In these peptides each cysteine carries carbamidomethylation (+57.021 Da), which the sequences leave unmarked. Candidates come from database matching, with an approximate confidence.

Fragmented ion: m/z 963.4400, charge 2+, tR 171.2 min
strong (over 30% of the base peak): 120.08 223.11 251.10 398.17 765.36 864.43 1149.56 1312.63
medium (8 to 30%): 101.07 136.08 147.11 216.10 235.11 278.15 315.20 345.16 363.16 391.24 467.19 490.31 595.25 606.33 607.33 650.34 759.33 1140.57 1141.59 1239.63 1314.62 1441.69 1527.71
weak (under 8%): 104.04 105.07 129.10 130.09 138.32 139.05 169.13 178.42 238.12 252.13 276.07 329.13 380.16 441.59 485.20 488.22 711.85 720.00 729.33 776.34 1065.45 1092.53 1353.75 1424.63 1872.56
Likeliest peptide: SYFSQYGEVVDCVIMK as its M+1 isotope
Estimated confidence: 85%
Could also be: another sequence or form - 15%
Mods: only the fixed ones; Calculated mass: 1923.8747 Da; Explained intensity: 80%; Backbone bonds with an ion: 12 of 15; Source protein: DAZ-associated protein 1 (DAZAP1, Q96EP5); Residues: 28-43; Protein's organism: Homo sapiens; Order not shown by the fragments: S1-Y2, G7-V9
Annotation: 101.07 -> imm Q; 120.08 -> imm F; 129.10 -> y1-H2O; 130.09 -> y1-NH3; 136.08 -> imm Y; 147.11 -> y1; 216.10 -> SQ internal; 223.11 -> a2; 235.11 -> FS internal; 251.10 -> b2; 276.07 -> DC internal; 278.15 -> y2; 345.16 -> FSQ-H2O internal; 363.16 -> FSQ internal; 380.16 -> b3-H2O; 391.24 -> y3; 398.17 -> b3; 467.19 -> b4-H2O; 485.20 -> b4; 488.22 -> DCVI internal; 490.31 -> y4; 595.25 -> b5-H2O; 650.34 -> y5; 711.85 -> y12-H2O++; 765.36 -> y6; 864.43 -> y7; 1149.56 -> y10; 1312.63 -> y11; 1527.71 -> y13

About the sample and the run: Derived from Homo sapiens. Recorded for this sample: strain: MCF7; material: cell line. Enzyme used for proteolysis: trypsin. Fragmentation used: HCD.